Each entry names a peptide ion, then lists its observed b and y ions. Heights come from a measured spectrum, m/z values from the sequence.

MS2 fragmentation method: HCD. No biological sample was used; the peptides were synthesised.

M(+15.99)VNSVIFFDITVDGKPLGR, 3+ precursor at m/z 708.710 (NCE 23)
247.111 [37%] = b2,
314.200 [2%] = y6(2+),
361.154 [14%] = b3,
442.277 [8%] = y4,
448.186 [7%] = b4,
471.772 [2%] = y9(2+),
528.314 [3%] = y10(2+),
547.254 [9%] = b5,
585.828 [3%] = y11(2+),
627.394 [5%] = y6,
659.362 [13%] = y12(2+),
660.339 [8%] = b6,
732.896 [38%] = y13(2+),
742.421 [5%] = y7,
789.438 [79%] = y14(2+),
807.407 [1%] = b7,
838.972 [24%] = y15(2+),
841.489 [2%] = y8,
882.488 [33%] = y16(2+),
939.510 [100%] = y17(2+),
942.537 [8%] = y9,
989.044 [9%] = y18(2+),
1055.621 [1%] = y10,
1069.502 [1%] = b9,
1170.648 [1%] = y11,
1317.716 [1%] = y12,
1464.785 [1%] = y13

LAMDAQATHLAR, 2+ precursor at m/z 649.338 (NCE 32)
175.119 [41%] = y1,
185.128 [56%] = b2,
246.156 [41%] = y2,
359.240 [24%] = y3,
431.196 [23%] = b4,
434.243 [34%] = y8(2+),
491.757 [55%] = y9(2+),
496.299 [34%] = y4,
557.277 [76%] = y10(2+),
592.796 [54%] = y11(2+),
597.347 [56%] = y5,
630.292 [11%] = b6,
668.384 [94%] = y6,
796.442 [91%] = y7,
867.480 [85%] = y8,
982.506 [100%] = y9,
1113.547 [65%] = y10,
1184.584 [18%] = y11

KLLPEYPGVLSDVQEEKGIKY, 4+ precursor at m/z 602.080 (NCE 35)
182.081 [70%] = y1,
242.186 [13%] = b2,
291.186 [4%] = b5(2+),
304.692 [2%] = y5(2+),
310.176 [91%] = y2,
355.270 [57%] = b3,
372.718 [2%] = b6(2+),
423.260 [8%] = y3,
449.755 [6%] = b8(2+),
452.323 [8%] = b4,
480.282 [19%] = y4,
497.764 [9%] = y8(2+),
499.289 [2%] = b9(2+),
547.298 [25%] = y9(2+),
554.630 [66%] = y15(3+),
581.366 [100%] = b5,
604.812 [19%] = y10(2+),
608.377 [15%] = y5,
648.328 [62%] = y11(2+),
704.870 [47%] = y12(2+),
737.419 [11%] = y6,
744.429 [79%] = b6,
754.404 [9%] = y13(2+),
782.914 [23%] = y14(2+),
831.441 [32%] = y15(2+),
866.462 [19%] = y7,
898.503 [42%] = b8,
977.494 [9%] = y17(2+),
994.520 [17%] = y8,
997.572 [19%] = b9,
1093.589 [6%] = y9